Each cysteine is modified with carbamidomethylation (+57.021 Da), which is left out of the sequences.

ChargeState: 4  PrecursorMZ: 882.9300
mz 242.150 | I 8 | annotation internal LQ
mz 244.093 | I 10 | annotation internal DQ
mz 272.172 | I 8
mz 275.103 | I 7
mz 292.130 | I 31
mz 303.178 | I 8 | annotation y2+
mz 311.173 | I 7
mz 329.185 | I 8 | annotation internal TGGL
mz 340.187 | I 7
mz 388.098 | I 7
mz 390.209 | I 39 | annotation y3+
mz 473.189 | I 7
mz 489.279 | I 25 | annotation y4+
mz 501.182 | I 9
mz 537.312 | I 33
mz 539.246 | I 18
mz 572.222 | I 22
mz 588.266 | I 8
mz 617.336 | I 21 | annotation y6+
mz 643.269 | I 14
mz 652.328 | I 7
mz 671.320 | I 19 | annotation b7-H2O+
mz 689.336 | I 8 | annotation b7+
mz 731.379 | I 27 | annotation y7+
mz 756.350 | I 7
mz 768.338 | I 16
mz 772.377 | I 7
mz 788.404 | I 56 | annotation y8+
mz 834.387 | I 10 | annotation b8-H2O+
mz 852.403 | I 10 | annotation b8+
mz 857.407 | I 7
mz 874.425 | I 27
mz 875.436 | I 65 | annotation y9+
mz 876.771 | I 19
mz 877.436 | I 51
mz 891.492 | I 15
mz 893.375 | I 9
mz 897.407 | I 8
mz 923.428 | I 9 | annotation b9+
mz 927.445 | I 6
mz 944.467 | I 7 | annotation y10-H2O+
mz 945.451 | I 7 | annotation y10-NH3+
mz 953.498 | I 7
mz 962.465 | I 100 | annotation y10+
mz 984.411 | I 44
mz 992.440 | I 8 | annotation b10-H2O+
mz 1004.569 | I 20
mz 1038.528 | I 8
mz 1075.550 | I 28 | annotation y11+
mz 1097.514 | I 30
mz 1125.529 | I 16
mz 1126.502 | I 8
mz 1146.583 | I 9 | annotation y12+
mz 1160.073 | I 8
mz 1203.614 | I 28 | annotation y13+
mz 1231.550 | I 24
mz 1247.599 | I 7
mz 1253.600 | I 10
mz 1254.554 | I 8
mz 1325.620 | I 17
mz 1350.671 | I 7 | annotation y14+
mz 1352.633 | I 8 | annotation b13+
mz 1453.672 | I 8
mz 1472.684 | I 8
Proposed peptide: MTGGLQTYASDQVQNNGLIDAFGALSSGNGAVSQR via the M+1 peak, 0.80; or MTGGLQTYASDQVQNN(deam)GLIDAFGALSSGNGAVSQR, 0.10
The 1 Da shift has two readings: isotope or deamidation.
Precursor neutral mass: 3527.691 Da (M+1 peak)

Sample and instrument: The biological material was derived from Homo sapiens. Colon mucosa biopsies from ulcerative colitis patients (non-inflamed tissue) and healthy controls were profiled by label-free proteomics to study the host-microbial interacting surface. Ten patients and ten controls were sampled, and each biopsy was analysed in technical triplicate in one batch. Sample conditions: material: colon mucosa biopsy (sigmoid); clinical group: healthy control; method: nanoLC C18, Q Exactive Plus, positive DDA, label-free. The proteins had been digested by trypsin. The experiment used HCD for fragmentation.